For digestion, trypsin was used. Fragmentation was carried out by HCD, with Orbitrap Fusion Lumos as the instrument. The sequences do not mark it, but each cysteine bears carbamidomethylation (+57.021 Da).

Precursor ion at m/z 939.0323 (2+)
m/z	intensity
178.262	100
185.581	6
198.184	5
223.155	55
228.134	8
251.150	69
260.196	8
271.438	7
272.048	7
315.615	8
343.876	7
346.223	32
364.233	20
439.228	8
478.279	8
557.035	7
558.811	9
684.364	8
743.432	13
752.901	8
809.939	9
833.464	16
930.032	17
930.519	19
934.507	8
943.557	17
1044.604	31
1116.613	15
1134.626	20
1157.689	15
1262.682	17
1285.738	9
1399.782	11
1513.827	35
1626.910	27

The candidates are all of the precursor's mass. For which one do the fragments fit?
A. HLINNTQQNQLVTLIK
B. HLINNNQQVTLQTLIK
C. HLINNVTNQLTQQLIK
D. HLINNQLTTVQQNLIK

D, that is, HLINNQLTTVQQNLIK. Matches (b and y ions) = 9 for A, 9 for B, 9 for C and 17 for D.

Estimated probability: 0.99
Peak assignments: y2+ = 260.196, y6+ = 743.432, y8+ = 943.557, y9+ = 1044.604, y10+ = 1157.689, y11+ = 1285.738, y12+ = 1399.782, y13+ = 1513.827, y14+ = 1626.910, b2+ = 251.150, b3+ = 364.233, b4+ = 478.279, b7+ = 833.464, b8+ = 934.507, b10+ = 1134.626, b11+ = 1262.682, b13++ = 752.901, b3-H2O+ = 346.223, b10-H2O+ = 1116.613, b10-H2O++ = 558.811, a2+ = 223.155, p-H2O++ = 930.032, p-NH3++ = 930.519, int(IN) = 228.134